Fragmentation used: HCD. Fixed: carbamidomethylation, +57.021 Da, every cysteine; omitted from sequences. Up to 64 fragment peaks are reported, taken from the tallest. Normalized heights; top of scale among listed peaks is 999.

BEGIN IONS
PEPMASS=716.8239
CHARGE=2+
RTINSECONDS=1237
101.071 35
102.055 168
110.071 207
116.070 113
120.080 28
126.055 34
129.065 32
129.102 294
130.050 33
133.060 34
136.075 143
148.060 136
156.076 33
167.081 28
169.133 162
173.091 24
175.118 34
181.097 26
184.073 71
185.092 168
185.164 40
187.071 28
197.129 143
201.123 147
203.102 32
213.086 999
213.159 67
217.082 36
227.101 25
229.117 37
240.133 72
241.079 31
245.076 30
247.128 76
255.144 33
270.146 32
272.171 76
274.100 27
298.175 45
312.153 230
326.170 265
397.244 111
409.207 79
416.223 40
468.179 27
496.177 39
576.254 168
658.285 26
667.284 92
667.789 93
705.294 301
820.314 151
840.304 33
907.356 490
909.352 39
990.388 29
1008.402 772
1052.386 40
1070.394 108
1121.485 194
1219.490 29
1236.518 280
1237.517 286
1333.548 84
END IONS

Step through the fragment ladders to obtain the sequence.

The precursor, m/z 716.8239 with charge state 2+, has neutral mass 1431.633 Da.

y ladder, starting at 19.018 for water plus a proton, read from the C-terminus:
y1 175.118: +156.100 = R
y2 272.171: +97.053 = P
y4 416.223: +144.052 = a gap that could be G + S
y5 576.254: +160.031 = C(+57.02)
y6 705.294: +129.040 = E
y7 820.314: +115.020 = D
y8 907.356: +87.042 = S
y9 1008.402: +101.046 = T
y10 1121.485: +113.083 = L/I
y11 1236.518: +115.033 = D
From the end of the y ladder to the whole peptide (MH+): 196.12 = a gap that could be P + V

With a proton (1.007) as the starting point, the b ladder from the N-terminus reads:
b2 197.129: +196.122 = a gap that could be P + V
b3 312.153: +115.024 = D

The steps fix <196.122>DLTSDEC<144.052>PR, where a mass stands for residues that they leave open. I and L are not distinguished.

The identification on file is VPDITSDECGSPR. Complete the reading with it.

VP weighs 196.121, for the gap of 196.122.
GS weighs 144.053, for the gap of 144.052.
Whole peptide: calculated 1431.630 Da, measured 1431.633.

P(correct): 0.99
Interpreted peaks: {"213.086": "PD internal", "1008.402": "y9", "907.356": "y8", "705.294": "y6", "1237.517": "y11 13C", "1236.518": "y11", "326.170": "PDI internal", "312.153": "b3", "1121.485": "y10", "576.254": "y5", "102.055": "Imm-E", "185.092": "SP internal", "169.133": "a2", "820.314": "y7", "201.123": "DI-CO internal", "197.129": "b2", "667.789": "y12++ 13C", "667.284": "y12++", "1333.548": "y12", "272.171": "y2", "416.223": "y4", "229.117": "DI internal", "217.082": "DE-CO internal", "175.118": "y1", "255.144": "y2-NH3", "245.076": "DE internal", "1219.490": "y11-NH3", "990.388": "y9-H2O", "167.081": "SP-H2O internal", "658.285": "y12-H2O++"}